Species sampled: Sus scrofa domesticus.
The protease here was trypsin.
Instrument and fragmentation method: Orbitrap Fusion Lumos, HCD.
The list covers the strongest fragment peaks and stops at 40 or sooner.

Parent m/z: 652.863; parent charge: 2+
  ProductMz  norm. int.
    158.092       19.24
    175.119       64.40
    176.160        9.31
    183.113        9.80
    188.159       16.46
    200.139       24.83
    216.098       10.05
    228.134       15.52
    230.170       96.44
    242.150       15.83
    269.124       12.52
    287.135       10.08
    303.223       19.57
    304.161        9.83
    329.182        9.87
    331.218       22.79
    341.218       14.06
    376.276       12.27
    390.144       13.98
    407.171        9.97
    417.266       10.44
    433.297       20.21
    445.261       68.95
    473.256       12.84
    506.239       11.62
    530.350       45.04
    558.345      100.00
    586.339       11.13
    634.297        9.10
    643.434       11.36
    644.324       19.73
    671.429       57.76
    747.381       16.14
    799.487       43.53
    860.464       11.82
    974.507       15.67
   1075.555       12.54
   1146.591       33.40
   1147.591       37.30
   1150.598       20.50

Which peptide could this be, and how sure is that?
1) (+229.16)-TNLLQVCER, probability 0.99

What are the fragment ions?
558.345  b(3)
230.170  cleaved tag
445.261  b(2)
175.119  y(1)
671.429  b(4)
530.350  a(3)
799.487  b(5)
200.139  int NL-CO
331.218  b(1)
303.223  a(1)
158.092  y(1)-NH3
747.381  y(6)
242.150  int LQ
974.507  y(8)
228.134  int NL
341.218  int NLL
390.144  y(3)-NH3
860.464  y(7)
506.239  y(4)
643.434  a(4)
417.266  a(2)
287.135  y(2)-NH3
407.171  y(3)
304.161  y(2)
634.297  y(5)

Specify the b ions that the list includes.
b1, b2, b3, b4 and b5.

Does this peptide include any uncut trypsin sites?
Count: 0.

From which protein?
Vinculin (VCL, P26234), residues 1048 to 1056.

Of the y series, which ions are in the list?
y1, y2, y3, y4, y5, y6, y7 and y8.